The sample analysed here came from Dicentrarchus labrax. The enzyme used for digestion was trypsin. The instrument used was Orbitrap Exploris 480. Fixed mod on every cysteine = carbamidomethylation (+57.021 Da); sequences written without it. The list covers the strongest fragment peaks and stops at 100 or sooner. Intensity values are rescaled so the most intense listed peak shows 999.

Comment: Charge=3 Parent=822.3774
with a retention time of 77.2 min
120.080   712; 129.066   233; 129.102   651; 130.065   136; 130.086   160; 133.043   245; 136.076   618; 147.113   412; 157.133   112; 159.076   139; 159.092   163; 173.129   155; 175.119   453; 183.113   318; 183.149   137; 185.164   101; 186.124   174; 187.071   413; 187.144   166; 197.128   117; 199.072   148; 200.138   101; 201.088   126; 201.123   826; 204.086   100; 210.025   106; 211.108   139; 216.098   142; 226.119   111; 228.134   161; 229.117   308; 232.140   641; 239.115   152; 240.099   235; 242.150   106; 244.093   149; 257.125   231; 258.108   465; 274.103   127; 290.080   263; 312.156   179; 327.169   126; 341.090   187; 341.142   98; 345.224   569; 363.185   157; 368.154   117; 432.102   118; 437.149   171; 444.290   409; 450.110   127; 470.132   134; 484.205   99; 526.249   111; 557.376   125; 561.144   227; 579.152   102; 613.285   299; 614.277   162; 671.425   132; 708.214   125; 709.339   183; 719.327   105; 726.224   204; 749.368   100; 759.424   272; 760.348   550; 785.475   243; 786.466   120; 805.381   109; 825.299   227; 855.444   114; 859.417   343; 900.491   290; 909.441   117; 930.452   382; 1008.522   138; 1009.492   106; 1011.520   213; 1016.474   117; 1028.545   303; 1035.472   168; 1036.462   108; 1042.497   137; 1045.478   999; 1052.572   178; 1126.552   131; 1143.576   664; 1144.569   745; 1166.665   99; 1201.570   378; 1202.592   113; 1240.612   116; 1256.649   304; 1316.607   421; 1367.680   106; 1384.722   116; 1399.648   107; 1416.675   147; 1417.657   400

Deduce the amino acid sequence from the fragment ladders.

The precursor ion (m/z 822.3774, charge 3+) has a neutral mass of 2464.110 Da.

From a start of water plus a proton (19.018), the y ions read from the C-terminal end:
y1 175.119: +156.101 = R
y2 232.140: +57.021 = G
y3 345.224: +113.084 = L/I
y4 444.290: +99.066 = V
y5 557.376: +113.086 = L/I
y6 671.425: +114.049 = N
y7 785.475: +114.050 = N
y8 900.491: +115.016 = D
y9 1028.545: +128.054 = Q
y10 1143.576: +115.031 = D
y11 1256.649: +113.073 = L/I
y12 1384.722: +128.073 = Q
Remainder from the last y ion to MH+: 1080.40 = a gap of unknown composition

Beginning at a proton (1.007), read the b ions from the N-terminus:
b2 290.080: +289.073 = possibly C(+57.02) + E
b3 450.110: +160.030 = C(+57.02)
b4 579.152: +129.042 = E
b5 726.224: +147.072 = F
b6 825.299: +99.075 = V

b 825.299 plus y 1384.722 differs from the neutral mass plus two protons by 256.10 = possibly Q + Q

These singly charged ions give only part of the sequence: [289.073]CEFV[256.10]QLDQDNNLVLGR. L stands for leucine or isoleucine, which have the same mass.

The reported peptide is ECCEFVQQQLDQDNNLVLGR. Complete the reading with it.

The gap of 289.073 is EC[Carbamidomethyl], calculated 289.073.
The gap of 256.10 is QQ, calculated 256.117.
The peptide's calculated mass is 2464.111 Da.

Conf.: almost certain
Matched peaks: 120.080: imm. F; 133.043: imm. C(cam); 175.119: y1; 232.140: y2; 290.080: b2; 345.224: y3; 432.102: b3-H2O; 437.149: internal-CEF; 444.290: y4; 450.110: b3; 557.376: y5; 561.144: b4-H2O; 579.152: b4; 671.425: y6; 708.214: b5-H2O; 726.224: b5; 785.475: y7; 825.299: b6; 900.491: y8; 1008.522: y17 2+; 1011.520: y9-NH3; 1028.545: y9; 1126.552: y10-NH3; 1143.576: y10; 1256.649: y11; 1367.680: y12-NH3; 1384.722: y12